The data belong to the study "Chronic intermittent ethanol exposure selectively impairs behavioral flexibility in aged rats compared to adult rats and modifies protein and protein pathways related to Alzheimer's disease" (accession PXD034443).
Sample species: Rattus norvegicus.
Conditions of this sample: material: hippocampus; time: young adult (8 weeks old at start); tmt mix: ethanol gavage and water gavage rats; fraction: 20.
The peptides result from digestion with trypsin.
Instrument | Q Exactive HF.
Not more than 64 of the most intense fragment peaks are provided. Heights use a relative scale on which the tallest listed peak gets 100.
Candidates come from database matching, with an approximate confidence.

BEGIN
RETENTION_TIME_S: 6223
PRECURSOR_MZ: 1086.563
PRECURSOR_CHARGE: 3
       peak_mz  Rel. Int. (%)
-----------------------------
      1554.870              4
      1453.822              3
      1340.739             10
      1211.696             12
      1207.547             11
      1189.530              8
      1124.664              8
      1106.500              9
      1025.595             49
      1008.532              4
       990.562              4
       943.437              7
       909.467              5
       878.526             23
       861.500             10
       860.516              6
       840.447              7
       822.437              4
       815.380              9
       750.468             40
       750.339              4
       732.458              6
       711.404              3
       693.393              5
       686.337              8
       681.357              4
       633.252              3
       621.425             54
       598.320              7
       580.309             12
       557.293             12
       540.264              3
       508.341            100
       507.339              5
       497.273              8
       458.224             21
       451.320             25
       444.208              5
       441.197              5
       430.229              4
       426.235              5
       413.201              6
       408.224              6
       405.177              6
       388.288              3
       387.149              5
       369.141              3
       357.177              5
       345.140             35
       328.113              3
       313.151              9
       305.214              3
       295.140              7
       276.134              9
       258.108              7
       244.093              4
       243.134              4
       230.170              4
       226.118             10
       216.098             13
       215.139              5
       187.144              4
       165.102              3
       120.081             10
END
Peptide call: TNEIVEEQYTPQSLATLESVFQELGK(tmtpro) (99%)
Elemental formula: C138[13C]7H230N32[15N]2O50
Intensity explained: 87%
Bonds covered: 20 of 25
Precursor neutral mass: 3256.667 Da
Order taken from the database: T1-N2, P11-A15
What each peak is: 451.32 y1+, 508.34 y2+, 621.43 y3+, 750.47 y4+, 878.53 y5+, 1025.60 y6+, 1124.66 y7+, 1211.70 y8+, 1340.74 y9+, 1453.82 y10+, 1554.87 y11+, 216.10 b2+, 345.14 b3+, 458.22 b4+, 557.29 b5+, 686.34 b6+, 815.38 b7+, 943.44 b8+, 1106.50 b9+, 1207.55 b10+, 732.46 y4-H2O+, 860.52 y5-H2O+, 861.50 y5-NH3+, 328.11 b3-NH3+, 441.20 b4-NH3+, 540.26 b5-NH3+, 1189.53 b10-H2O+, 430.23 a4+, 187.14 internal-TL-CO, 215.14 internal-TL, 226.12 internal-PQ, 243.13 internal-EI, 244.09 internal-NE, 258.11 internal-EQ, 276.13 internal-FQ, 295.14 internal-PQS-H2O, 313.15 internal-PQS, 357.18 internal-NEI, 369.14 internal-EEQ-H2O, 387.15 internal-EEQ, 405.18 internal-FQE, 426.24 internal-PQSL, 497.27 internal-PQSLA, 598.32 internal-PQSLAT, 120.08 imm F, 305.21 cleaved tag